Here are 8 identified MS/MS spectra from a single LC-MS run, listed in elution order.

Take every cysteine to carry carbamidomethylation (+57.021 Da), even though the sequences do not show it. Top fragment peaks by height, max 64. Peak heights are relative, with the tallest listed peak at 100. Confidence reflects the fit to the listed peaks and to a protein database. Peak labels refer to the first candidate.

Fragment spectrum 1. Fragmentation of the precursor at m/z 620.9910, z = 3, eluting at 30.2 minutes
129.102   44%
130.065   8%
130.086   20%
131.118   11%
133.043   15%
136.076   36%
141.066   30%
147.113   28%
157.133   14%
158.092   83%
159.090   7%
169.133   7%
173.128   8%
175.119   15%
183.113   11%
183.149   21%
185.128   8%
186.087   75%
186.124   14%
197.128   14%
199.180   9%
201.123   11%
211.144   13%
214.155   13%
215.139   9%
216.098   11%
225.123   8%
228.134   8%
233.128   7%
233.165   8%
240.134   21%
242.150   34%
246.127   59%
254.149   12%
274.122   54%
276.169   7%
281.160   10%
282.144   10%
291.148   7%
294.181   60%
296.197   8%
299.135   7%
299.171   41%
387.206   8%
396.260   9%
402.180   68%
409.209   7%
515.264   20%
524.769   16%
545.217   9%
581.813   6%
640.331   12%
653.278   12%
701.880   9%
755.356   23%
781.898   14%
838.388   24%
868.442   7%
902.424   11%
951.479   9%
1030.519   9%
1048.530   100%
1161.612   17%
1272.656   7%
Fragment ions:
| m/z | ion |
|---|---|
| 147.113 | y1 +K |
| 294.181 | y2 +F |
| 409.209 | y3 +D |
| 653.278 | y5 +ED |
| 838.388 | y7 +GK |
| 951.479 | y8 +I |
| 1048.530 | y9 +P |
| 524.769 | y9++ |
| 1161.612 | y10 +L |
| 701.880 | y12++ +LQ |
| 781.898 | y13++ +C |
| 186.087 | b2 +NA |
| 299.171 | b3 +I |
| 129.102 | y1-H2O |
| 130.086 | y1-NH3 |
| 276.169 | y2-H2O |
| 1030.519 | y9-H2O |
| 1272.656 | y11-NH3 |
| 281.160 | b3-H2O |
| 282.144 | b3-NH3 |
| 158.092 | a2 |
| 157.133 | AI-CO internal |
| 183.149 | LP-CO internal |
| 185.128 | AI internal |
| 186.124 | GK internal |
| 211.144 | LP internal |
| 214.155 | LQ-CO internal |
| 242.150 | LQ internal |
| 246.127 | IC-CO internal |
| 274.122 | IC internal |
| 387.206 | ICL internal |
| 396.260 | PIGK internal |
| 402.180 | CLQ internal |
| 515.264 | ICLQ internal |
| 640.331 | PIGKED internal |
| 133.043 | imm C(cam) |
First choice: NAICLQLPIGKEDDFK (high, 99%)
Formula: C82H133N21O26S
Precursor mass error: +3.2 ppm
Explained intensity: 74%
Precursor neutral mass: 1859.951 Da

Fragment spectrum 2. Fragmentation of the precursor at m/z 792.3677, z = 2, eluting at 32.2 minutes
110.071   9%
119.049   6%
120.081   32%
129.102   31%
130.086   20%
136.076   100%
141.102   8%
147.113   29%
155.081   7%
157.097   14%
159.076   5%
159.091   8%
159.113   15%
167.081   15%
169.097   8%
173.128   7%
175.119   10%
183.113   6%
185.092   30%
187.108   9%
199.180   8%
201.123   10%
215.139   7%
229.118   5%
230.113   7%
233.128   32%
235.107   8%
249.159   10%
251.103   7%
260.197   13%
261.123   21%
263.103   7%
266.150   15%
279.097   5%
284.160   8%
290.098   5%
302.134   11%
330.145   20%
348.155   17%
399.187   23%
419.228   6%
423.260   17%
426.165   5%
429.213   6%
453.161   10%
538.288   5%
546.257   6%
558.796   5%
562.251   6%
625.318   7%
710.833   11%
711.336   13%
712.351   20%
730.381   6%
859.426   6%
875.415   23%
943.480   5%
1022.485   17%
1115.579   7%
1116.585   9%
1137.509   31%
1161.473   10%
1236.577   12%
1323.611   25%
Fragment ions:
| m/z | ion |
|---|---|
| 147.113 | y1 +K |
| 260.197 | y2 +I |
| 423.260 | y3 +Y |
| 538.288 | y4 +D |
| 625.318 | y5 +S |
| 712.351 | y6 +S |
| 875.415 | y7 +Y |
| 1022.485 | y8 +F |
| 1137.509 | y9 +D |
| 1236.577 | y10 +V |
| 1323.611 | y11 +S |
| 710.833 | y12++ +P |
| 261.123 | b2 +YP |
| 348.155 | b3 +S |
| 562.251 | b5 +VD |
| 1161.473 | b10 |
| 129.102 | y1-H2O |
| 130.086 | y1-NH3 |
| 330.145 | b3-H2O |
| 429.213 | b4-H2O |
| 233.128 | a2 |
| 157.097 | PS-CO internal |
| 159.113 | SV-CO internal |
| 167.081 | PS-H2O internal |
| 169.097 | SV-H2O internal |
| 185.092 | PS internal |
| 187.108 | SV internal |
| 235.107 | DF-CO internal |
| 251.103 | YS internal |
| 263.103 | DF internal |
| 266.150 | PSV-H2O internal |
| 279.097 | DY internal |
| 284.160 | PSV internal |
| 290.098 | SSD internal |
| 302.134 | SVD internal |
| 399.187 | PSVD internal |
| 426.165 | DFY internal |
| 453.161 | YSSD internal |
| 546.257 | PSVDF internal |
| 120.081 | imm F |
| 136.076 | imm Y |
| 711.336 | y12++ isotope |
First choice: YPSVDFYSSDYIK (high, 99%)
Formula: C75H102N14O24
Precursor mass error: +1.1 ppm
Explained intensity: 82%
Precursor neutral mass: 1582.721 Da

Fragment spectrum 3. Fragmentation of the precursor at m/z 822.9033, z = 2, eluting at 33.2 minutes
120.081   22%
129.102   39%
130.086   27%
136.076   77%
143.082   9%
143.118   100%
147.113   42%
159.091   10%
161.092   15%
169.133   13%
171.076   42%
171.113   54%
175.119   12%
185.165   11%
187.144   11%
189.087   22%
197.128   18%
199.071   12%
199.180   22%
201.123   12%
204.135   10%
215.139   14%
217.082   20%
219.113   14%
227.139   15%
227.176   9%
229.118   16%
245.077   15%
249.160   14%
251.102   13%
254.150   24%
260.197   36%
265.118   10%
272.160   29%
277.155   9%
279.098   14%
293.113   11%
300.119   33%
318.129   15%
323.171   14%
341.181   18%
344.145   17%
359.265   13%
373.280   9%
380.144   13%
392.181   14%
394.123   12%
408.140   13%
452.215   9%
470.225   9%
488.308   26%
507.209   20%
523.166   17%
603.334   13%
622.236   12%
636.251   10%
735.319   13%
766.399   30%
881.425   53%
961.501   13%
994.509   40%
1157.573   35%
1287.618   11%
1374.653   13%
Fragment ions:
| m/z | ion |
|---|---|
| 147.113 | y1 +K |
| 260.197 | y2 +I |
| 359.265 | y3 +V |
| 488.308 | y4 +E |
| 603.334 | y5 +D |
| 766.399 | y6 +Y |
| 881.425 | y7 +D |
| 994.509 | y8 +L |
| 1157.573 | y9 +Y |
| 171.113 | b2 +GI |
| 272.160 | b3 +T |
| 129.102 | y1-H2O |
| 130.086 | y1-NH3 |
| 254.150 | b3-H2O |
| 341.181 | b4-H2O |
| 470.225 | b5-H2O |
| 143.118 | a2 |
| 161.092 | TS-CO internal |
| 171.076 | TS-H2O internal |
| 187.144 | IT-CO internal |
| 189.087 | TS internal |
| 197.128 | IT-H2O internal |
| 199.071 | SE-H2O internal |
| 201.123 | LD-CO internal |
| 215.139 | IT internal |
| 217.082 | SE internal |
| 229.118 | LD internal |
| 245.077 | DE internal |
| 249.160 | YL-CO internal |
| 251.102 | DY-CO internal |
| 265.118 | EY-CO internal |
| 277.155 | YL internal |
| 279.098 | DY internal |
| 293.113 | EY internal |
| 300.119 | TSE-H2O internal |
| 318.129 | TSE internal |
| 344.145 | DEV internal |
| 380.144 | SEY internal |
| 392.181 | YLD internal |
| 394.123 | DYD internal |
| 408.140 | YDE internal |
| 507.209 | LDYD internal |
| 523.166 | DYDE internal |
| 136.076 | imm Y |
First choice: GITSEYLDYDEVIK (high, 99%)
Formula: C74H113N15O27
Precursor mass error: -0.6 ppm
Explained intensity: 81%
Precursor neutral mass: 1643.792 Da

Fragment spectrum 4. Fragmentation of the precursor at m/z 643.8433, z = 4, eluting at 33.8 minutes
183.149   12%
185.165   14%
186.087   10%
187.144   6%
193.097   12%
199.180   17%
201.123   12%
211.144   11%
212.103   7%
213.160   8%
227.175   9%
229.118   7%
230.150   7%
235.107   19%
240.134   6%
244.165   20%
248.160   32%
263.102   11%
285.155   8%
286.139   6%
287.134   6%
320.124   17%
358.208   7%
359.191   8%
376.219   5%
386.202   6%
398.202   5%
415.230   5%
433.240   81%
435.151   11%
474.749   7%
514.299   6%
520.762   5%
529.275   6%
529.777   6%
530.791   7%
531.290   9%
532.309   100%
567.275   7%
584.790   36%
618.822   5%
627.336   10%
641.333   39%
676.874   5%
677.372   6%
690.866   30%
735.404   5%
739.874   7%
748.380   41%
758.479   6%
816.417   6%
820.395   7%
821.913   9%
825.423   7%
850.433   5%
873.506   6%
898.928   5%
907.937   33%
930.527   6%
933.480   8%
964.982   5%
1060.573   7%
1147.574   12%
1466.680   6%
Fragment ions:
| m/z | ion |
|---|---|
| 248.160 | y2 +TK |
| 376.219 | y3 +Q |
| 433.240 | y4 +G |
| 532.309 | y5 +V |
| 758.479 | y7 +LL |
| 873.506 | y8 +D |
| 930.527 | y9 +G |
| 825.423 | b7 |
| 520.762 | b9++ +SQ |
| 584.790 | b10++ +Q |
| 641.333 | b11++ +L |
| 690.866 | b12++ +V |
| 748.380 | b13++ +D |
| 821.913 | b14++ +F |
| 907.937 | b16++ +GD |
| 230.150 | y2-H2O |
| 358.208 | y3-H2O |
| 359.191 | y3-NH3 |
| 415.230 | y4-H2O |
| 514.299 | y5-H2O |
| 1060.573 | y10-NH3 |
| 530.791 | y10-NH3++ |
| 739.874 | b13-NH3++ |
| 898.928 | b16-H2O++ |
| 193.097 | a2 |
| 185.165 | LV-CO internal |
| 186.087 | GQ internal |
| 199.180 | LL-CO internal |
| 201.123 | DL-CO internal |
| 213.160 | LV internal |
| 227.175 | LL internal |
| 229.118 | DL internal |
| 235.107 | DF-CO internal |
| 263.102 | DF internal |
| 285.155 | VGQ internal |
| 286.139 | GDL internal |
| 287.134 | GQT internal |
| 320.124 | DFG internal |
| 386.202 | VGQT internal |
| 435.151 | DFGD internal |
First choice: GYKPELHSQQLVDFGDLLVGQTK (high, 99%)
Formula: C116H182N30O36
Precursor mass error: +4.2 ppm
Explained intensity: 78%
Precursor neutral mass: 2571.344 Da

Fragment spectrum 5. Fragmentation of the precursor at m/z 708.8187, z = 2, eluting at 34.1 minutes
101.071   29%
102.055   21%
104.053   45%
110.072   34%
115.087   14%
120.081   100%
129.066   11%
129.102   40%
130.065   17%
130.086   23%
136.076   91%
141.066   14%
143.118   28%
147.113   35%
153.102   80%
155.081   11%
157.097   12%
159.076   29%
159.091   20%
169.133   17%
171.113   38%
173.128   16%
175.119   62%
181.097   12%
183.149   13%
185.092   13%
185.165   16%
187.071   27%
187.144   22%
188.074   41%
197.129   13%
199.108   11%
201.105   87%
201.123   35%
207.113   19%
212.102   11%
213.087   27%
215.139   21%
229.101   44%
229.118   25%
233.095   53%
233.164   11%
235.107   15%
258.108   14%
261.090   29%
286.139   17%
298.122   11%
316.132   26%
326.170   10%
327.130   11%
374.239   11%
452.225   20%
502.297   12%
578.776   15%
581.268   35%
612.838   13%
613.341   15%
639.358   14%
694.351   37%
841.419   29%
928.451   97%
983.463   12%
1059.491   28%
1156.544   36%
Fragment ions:
| m/z | ion |
|---|---|
| 175.119 | y1 +R |
| 452.225 | y3 +NY |
| 581.268 | y4 +E |
| 694.351 | y5 +I |
| 841.419 | y6 +F |
| 928.451 | y7 +S |
| 1059.491 | y8 +M |
| 1156.544 | y9 +P |
| 578.776 | y9++ |
| 261.090 | b2 +ME |
| 233.095 | a2 |
| 298.122 | PMS-H2O internal |
| 316.132 | PMS internal |
| 102.055 | imm E |
| 104.053 | imm M |
| 120.081 | imm F |
| 136.076 | imm Y |
First choice: MEPMSFIENYR (high, 99%)
Formula: C62H93N15O19S2
Precursor mass error: +1.1 ppm
Explained intensity: 41%
Precursor neutral mass: 1415.623 Da

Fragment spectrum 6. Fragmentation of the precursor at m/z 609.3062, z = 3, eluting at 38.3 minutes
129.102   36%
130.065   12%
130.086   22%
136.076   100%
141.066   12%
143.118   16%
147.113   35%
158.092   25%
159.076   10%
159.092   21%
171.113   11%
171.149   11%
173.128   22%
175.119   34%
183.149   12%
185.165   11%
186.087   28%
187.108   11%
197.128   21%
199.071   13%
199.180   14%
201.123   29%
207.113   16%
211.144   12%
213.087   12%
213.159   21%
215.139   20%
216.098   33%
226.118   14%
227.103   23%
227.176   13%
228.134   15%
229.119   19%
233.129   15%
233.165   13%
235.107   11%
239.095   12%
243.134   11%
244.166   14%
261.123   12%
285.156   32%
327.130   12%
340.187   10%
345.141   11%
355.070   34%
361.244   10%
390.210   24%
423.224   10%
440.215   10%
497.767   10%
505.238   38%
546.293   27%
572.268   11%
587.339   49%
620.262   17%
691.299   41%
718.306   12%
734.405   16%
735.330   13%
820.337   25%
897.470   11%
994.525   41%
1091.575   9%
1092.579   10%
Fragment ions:
| m/z | ion |
|---|---|
| 147.113 | y1 +K |
| 361.244 | y3 +LT |
| 587.339 | y5 +PE |
| 734.405 | y6 +F |
| 897.470 | y7 +Y |
| 994.525 | y8 +P |
| 497.767 | y8++ |
| 1091.575 | y9 +P |
| 546.293 | y9++ |
| 216.098 | b2 +NT |
| 345.141 | b3 +E |
| 572.268 | b5 +LN |
| 735.330 | b6 +Y |
| 129.102 | y1-H2O |
| 130.086 | y1-NH3 |
| 199.071 | b2-NH3 |
| 327.130 | b3-H2O |
| 440.215 | b4-H2O |
| 718.306 | b6-NH3 |
| 340.187 | PEL internal |
| 136.076 | imm Y |
| 1092.579 | y9 isotope |
First choice: NTELNYPPYFPELTK (high, 99%)
Formula: C86H124N18O26
Precursor mass error: +1.8 ppm
Explained intensity: 39%
Precursor neutral mass: 1824.897 Da

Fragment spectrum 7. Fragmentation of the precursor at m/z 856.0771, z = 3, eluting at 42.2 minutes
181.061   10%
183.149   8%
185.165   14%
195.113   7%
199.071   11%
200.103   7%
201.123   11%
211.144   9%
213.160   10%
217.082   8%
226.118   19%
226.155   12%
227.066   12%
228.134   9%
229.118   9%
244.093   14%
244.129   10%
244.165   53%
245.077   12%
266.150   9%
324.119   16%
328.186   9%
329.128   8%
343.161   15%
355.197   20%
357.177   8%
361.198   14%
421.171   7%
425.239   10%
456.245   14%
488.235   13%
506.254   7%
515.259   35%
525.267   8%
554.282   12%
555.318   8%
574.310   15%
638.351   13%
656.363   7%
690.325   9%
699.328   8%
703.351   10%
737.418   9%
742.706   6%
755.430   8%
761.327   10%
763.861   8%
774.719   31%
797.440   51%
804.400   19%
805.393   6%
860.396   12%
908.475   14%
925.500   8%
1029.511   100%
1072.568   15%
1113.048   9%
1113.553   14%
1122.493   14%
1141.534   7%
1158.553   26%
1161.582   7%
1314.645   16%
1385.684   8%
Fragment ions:
| m/z | ion |
|---|---|
| 244.165 | y2 +PK |
| 488.235 | y4 +DE |
| 797.440 | y7 +PLV |
| 925.500 | y8 +Q |
| 1072.568 | y9 +F |
| 1113.048 | y19++ |
| 1161.582 | y20++ +P |
| 774.719 | y20+++ |
| 245.077 | b2 +ED |
| 226.155 | y2-H2O |
| 355.197 | y3-H2O |
| 908.475 | y8-NH3 |
| 227.066 | b2-H2O |
| 324.119 | b3-H2O |
| 421.171 | b4-H2O |
| 217.082 | a2 |
| 266.150 | PPA internal |
| 329.128 | PAC internal |
| 425.239 | PLVD internal |
| 554.282 | PLVDE internal |
| 1113.553 | y19++ isotope |
First choice: EDPPACYATVFDKFQPLVDEPK (fairly high, 90%)
Formula: C117H172N26O37S
Precursor mass error: -0.1 ppm
Explained intensity: 37%
Precursor neutral mass: 2565.209 Da
Likely interfering peptide: VLDGAVTVLDAQAGVEPQTENVWR, 3+, precursor 856.45. Ions: b2 213.160, b3 328.186, y2 361.198, b5 456.245, y4 574.310, b7 656.363, y5 703.351, b8 755.430, y6 804.400, y8 1029.511, y9 1158.553, y11 1314.645, y12 1385.684

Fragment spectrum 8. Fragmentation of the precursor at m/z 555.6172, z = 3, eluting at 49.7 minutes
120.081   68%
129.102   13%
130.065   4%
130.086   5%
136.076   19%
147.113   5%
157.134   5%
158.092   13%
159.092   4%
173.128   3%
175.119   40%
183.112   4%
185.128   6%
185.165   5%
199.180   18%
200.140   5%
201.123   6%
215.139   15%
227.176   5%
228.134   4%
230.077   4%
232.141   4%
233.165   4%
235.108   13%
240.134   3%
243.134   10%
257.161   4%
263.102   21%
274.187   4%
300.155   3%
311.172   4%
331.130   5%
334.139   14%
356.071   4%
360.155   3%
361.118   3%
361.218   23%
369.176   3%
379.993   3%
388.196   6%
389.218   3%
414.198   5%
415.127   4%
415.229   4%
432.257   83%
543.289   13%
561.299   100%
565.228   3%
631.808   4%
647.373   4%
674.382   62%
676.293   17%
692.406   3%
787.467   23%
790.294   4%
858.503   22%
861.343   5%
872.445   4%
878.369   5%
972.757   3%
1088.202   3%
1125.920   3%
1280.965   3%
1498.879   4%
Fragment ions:
| m/z | ion |
|---|---|
| 175.119 | y1 +R |
| 274.187 | y2 +V |
| 361.218 | y3 +S |
| 432.257 | y4 +A |
| 561.299 | y5 +E |
| 674.382 | y6 +L |
| 787.467 | y7 +L |
| 858.503 | y8 +A |
| 263.102 | b2 +FD |
| 334.139 | b3 +A |
| 676.293 | b6 +LND |
| 878.369 | b8 +MA |
| 158.092 | y1-NH3 |
| 257.161 | y2-NH3 |
| 415.229 | y4-NH3 |
| 543.289 | y5-H2O |
| 861.343 | b8-NH3 |
| 235.108 | a2 |
| 157.134 | AL-CO internal |
| 185.128 | AL internal |
| 199.180 | LL-CO internal |
| 200.140 | LN-CO internal |
| 215.139 | LE-CO internal |
| 227.176 | LL internal |
| 228.134 | LN internal |
| 230.077 | ND internal |
| 243.134 | LE internal |
| 300.155 | DAL internal |
| 361.118 | NDM internal |
| 414.198 | DALN internal |
| 120.081 | imm F |
First choice: FDALNDMALLEASVR (high, 99%)
Formula: C72H117N19O24S
Precursor mass error: +3.5 ppm
Explained intensity: 80%
Precursor neutral mass: 1663.830 Da

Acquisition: For digestion, trypsin was used. Spectra were acquired by HCD fragmentation; the instrument was Q Exactive.